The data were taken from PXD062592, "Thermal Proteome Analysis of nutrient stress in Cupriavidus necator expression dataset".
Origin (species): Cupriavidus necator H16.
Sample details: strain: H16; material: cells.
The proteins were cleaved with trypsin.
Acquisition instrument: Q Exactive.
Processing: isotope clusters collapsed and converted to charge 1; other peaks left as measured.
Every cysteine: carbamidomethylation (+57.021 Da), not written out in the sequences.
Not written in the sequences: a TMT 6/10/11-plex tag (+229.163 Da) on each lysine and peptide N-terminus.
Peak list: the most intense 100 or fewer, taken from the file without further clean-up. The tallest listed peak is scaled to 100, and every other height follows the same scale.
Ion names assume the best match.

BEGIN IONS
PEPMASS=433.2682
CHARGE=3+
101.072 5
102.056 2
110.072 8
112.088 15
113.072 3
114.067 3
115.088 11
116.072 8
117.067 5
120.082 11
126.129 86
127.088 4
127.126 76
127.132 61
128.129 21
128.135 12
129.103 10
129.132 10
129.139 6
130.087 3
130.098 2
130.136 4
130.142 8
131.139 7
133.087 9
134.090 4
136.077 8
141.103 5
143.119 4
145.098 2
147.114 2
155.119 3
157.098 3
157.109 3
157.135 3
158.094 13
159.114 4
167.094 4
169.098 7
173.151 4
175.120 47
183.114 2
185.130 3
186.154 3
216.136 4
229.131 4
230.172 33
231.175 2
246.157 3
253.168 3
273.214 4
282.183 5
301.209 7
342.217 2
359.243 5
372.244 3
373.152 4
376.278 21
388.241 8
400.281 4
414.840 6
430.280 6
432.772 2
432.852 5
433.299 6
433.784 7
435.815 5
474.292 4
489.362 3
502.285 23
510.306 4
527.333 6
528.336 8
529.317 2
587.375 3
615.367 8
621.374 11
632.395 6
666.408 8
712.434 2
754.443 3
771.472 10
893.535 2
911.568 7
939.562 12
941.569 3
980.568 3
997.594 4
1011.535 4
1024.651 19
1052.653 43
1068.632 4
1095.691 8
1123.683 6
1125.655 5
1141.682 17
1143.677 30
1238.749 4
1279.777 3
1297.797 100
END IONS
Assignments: y1 +R 175.120; y2 +A 246.157; y3 +L 359.243; y4 +A 430.280; y5 +P 527.333; y6^2+ +R 342.217; y9 +SNL 997.594; b1 +A 301.209; b2 +S 388.241; b3 +N 502.285; b4 +L 615.367; b5 +R 771.472; b7 +PA 939.562; b8 +L 1052.653; b9 +A 1123.683; y1-H2O 157.109; y1-NH3 158.094; y2-NH3 229.131; y5-NH3 510.306; y6-NH3 666.408; y8-NH3 893.535; y9-NH3 980.568; b5-NH3 754.443; a1 273.214; a3 474.292; a4 587.375; a7 911.568; a8 1024.651; a9 1095.691; p 1297.797; PAL internal 282.183; immonium R-NH3 112.088; intact tag 230.172; reporter 126.129; reporter 127.126; reporter 127.132; reporter 128.129; reporter 128.135; reporter 129.132; reporter 129.139; reporter 130.136; reporter 130.142; reporter 131.139; intact tag isotope 231.175
Top hit: ASNLRPALAR - confident
PTMs: only the fixed ones | Mass error: -0.1 ppm | Intensity explained: 69% | Bonds covered: 9 of 9 | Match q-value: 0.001 | Precursor neutral mass: 1296.783 Da